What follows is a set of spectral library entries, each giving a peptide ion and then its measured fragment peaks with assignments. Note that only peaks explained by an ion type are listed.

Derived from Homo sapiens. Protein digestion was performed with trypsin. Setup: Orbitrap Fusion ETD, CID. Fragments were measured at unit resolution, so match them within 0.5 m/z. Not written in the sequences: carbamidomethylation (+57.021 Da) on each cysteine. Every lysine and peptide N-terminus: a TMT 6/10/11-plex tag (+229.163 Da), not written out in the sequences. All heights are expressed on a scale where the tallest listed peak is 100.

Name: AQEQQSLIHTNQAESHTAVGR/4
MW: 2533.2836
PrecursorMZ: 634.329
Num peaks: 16
402.18 22 y4
429.23 28 b2
503.28 100 y5
558.21 37 b3
585.46 29 y11++
686.40 49 b4
704.21 94 y13++
711.87 52 b17+++
727.39 43 y7
804.52 24 b12++
817.46 56 y15++
839.88 36 b13++
860.99 46 y16++
947.94 22 b15++
1014.45 46 b7
1127.68 25 b8
Posterior probability: 0.99